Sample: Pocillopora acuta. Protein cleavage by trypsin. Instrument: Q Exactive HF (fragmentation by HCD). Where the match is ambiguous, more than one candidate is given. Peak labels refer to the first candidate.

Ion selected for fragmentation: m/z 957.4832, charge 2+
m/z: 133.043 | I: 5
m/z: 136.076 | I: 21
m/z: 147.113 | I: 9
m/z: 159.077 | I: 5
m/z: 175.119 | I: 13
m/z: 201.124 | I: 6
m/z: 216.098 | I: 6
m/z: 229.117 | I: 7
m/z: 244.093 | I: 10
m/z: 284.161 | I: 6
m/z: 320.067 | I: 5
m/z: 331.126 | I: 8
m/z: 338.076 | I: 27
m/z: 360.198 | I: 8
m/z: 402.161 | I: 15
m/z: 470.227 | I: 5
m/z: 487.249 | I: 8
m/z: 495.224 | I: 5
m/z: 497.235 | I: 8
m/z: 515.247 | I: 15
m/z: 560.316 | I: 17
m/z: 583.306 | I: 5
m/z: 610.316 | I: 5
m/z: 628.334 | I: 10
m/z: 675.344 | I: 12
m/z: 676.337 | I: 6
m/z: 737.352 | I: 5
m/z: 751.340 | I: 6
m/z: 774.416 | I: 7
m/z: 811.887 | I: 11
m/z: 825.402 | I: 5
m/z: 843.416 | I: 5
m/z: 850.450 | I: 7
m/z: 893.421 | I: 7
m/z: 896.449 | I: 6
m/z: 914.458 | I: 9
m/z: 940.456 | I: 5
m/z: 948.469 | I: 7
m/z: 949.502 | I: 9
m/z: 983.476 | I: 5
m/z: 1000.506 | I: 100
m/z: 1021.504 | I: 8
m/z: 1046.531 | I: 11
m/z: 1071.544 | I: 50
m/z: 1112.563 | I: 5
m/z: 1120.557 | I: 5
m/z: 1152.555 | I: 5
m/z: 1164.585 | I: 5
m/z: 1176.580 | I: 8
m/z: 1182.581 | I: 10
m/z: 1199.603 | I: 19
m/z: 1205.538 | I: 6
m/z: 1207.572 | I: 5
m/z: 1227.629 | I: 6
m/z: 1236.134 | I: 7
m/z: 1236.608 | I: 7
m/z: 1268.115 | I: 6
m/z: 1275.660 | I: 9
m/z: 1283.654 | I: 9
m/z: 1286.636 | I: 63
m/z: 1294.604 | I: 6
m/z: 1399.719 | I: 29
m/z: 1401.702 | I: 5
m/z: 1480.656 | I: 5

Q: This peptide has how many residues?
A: A total of 18 residues.

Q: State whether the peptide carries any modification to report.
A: The answer is no.

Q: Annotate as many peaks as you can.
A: 175.119 -> y1, 360.198 -> y3, 560.316 -> y5, 675.344 -> y6, 774.416 -> y7, 1000.506 -> y9, 1071.544 -> y10, 1199.603 -> y11, 1286.636 -> y12, 1399.719 -> y13, 159.077 -> b2, 402.161 -> b4, 515.247 -> b5, 628.334 -> b6, 843.416 -> b8, 914.458 -> b9, 983.476 -> y9-NH3, 1182.581 -> y11-NH3, 497.235 -> b5-H2O, 610.316 -> b6-H2O, 896.449 -> b9-H2O, 487.249 -> a5, 948.469 -> precursor-H2O++, 201.124 -> internal LS, 216.098 -> internal SQ, 229.117 -> internal DL, 244.093 -> internal QD, 331.126 -> internal SQD

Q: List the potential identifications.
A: ASQDLLSQAPEVDTVANR
Posterior probability: 99%
Alternatives: none close

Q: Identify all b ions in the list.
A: b2, b4, b5, b6, b8 and b9.

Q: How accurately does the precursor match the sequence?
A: The m/z should be 957.4818 in theory, so the error is +1.5 ppm.

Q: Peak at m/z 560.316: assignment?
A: Peak m/z 560.316 -> y5: the last 5 residues (TVANR), charge 1+.